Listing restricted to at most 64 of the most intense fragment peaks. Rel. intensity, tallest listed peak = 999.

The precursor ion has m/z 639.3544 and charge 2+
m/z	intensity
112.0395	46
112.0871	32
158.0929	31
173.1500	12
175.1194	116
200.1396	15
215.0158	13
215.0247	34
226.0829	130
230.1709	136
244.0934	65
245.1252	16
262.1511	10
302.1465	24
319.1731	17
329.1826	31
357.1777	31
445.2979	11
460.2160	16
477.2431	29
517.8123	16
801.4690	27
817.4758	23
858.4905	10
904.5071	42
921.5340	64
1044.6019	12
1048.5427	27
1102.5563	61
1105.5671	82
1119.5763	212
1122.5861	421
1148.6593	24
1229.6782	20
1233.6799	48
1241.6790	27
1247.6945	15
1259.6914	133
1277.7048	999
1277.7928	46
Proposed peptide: (+42.01)-SNLSK(+229.16)GTGSR
Est. probability: 99%
Mods: acetylation on the N-terminus and a TMT 6/10/11-plex tag on K5 | Elemental formula: C49[13C]4H93N16[15N]O19 | Explained intensity: 60% | Bonds covered: 8 of 9 | From protein: Cullin-3 (CUL3, Q13618) | Precursor neutral mass: 1276.694 Da
Peak identities:
112.0395	46	?
112.0871	32	imm. R-NH3
158.0929	31	y1-NH3
173.1500	12	?
175.1194	116	y1
200.1396	15	?
215.0158	13	?
215.0247	34	?
226.0829	130	b2-H2O
230.1709	136	tag ion
244.0934	65	b2
245.1252	16	y2-NH3
262.1511	10	y2
302.1465	24	y3-NH3
319.1731	17	y3
329.1826	31	a3
357.1777	31	b3
445.2979	11	?
460.2160	16	y5-NH3
477.2431	29	y5
517.8123	16	y8++
801.4690	27	b5
817.4758	23	y6-NH3
858.4905	10	b6
904.5071	42	y7-NH3
921.5340	64	y7
1044.6019	12	?
1048.5427	27	?
1102.5563	61	?
1105.5671	82	?
1119.5763	212	?
1122.5861	421	?
1148.6593	24	y9
1229.6782	20	?
1233.6799	48	?
1241.6790	27	?
1247.6945	15	?
1259.6914	133	?
1277.7048	999	precursor
1277.7928	46	?

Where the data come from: The biological material was derived from Homo sapiens. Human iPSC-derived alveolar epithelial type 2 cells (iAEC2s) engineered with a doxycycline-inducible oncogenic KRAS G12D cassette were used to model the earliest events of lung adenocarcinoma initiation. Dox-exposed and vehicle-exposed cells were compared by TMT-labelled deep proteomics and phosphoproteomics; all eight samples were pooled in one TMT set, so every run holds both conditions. Conditions of this sample: strain: iPSC line with NKX2-1 GFP and SFTPC tdTomato reporters; material: iPSC-derived alveolar epithelial type 2 cells; genotype: doxycycline-inducible KRAS G12D in AAVS1; extract: whole proteome; tmt mix: doxycycline vs vehicle. Protein digestion was performed with trypsin. Recorded on Q Exactive HF-X. The peak lists were processed by MaxQuant, which moves fragments of known charge to their 1+ m/z.